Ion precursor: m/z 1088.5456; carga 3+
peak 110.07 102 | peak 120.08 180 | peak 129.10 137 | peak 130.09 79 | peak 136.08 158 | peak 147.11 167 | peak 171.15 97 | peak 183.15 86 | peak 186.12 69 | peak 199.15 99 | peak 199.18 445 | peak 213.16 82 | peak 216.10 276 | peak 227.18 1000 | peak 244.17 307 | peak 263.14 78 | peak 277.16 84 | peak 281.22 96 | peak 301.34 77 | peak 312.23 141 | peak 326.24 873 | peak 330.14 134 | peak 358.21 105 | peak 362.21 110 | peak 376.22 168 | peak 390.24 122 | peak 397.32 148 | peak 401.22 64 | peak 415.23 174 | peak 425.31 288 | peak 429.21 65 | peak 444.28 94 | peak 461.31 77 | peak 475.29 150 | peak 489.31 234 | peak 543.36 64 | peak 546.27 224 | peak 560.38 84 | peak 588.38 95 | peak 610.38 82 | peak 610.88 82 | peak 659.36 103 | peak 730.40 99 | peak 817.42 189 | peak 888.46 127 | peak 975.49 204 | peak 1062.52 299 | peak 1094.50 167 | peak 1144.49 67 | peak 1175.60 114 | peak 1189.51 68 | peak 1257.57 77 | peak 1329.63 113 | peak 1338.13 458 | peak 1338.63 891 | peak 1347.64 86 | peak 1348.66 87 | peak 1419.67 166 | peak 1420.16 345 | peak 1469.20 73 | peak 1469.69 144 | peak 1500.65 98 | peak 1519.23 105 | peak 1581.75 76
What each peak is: 147.11 y1, 244.17 y2, 358.21 y3, 415.23 y4, 546.27 y5, 659.36 y6, 730.40 y7, 817.42 y8, 888.46 y9, 975.49 y10, 1062.52 y11, 1175.60 y12, 1347.64 y14, 1581.75 y16, 1338.13 y24++, 1419.67 y25++, 1469.20 y26++, 227.18 b2, 326.24 b3, 425.31 b4, 588.38 b5, 129.10 y1-H2O, 130.09 y1-NH3, 199.18 a2, 397.32 a4, 560.38 a5, 171.15 int. VV-CO, 199.15 int. VV, 213.16 int. LV, 263.14 int. VY, 312.23 int. LVV, 362.21 int. VVY, 475.29 int. LVVY, 120.08 F immonium, 136.08 Y immonium, 1338.63 y24++ iso1, 1348.66 y14 iso1, 1420.16 y25++ iso1, 1469.69 y26++ iso1
Candidate sequences: {"LLVVYPWTQRYFDSFGDLSSASAIMGNPK as its M+1 isotope": "90%"}
Calculated mass: 3261.6169 Da; Matched intensity: 76%; Backbone bonds with an ion: 18 of 28; Neutral mass: 3262.615 Da (M+1 peak); Order not shown by the fragments: P6-D13, S14-F15, G16-D17

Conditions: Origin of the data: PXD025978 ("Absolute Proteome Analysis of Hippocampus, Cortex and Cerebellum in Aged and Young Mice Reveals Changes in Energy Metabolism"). Sample source (organism): Mus musculus. Sample conditions: strain: C57BL/10J; extract: SDS lysate, MED FASP LysC and trypsin digest. Protease for the digest: trypsin. These are HCD spectra acquired on Q Exactive HF.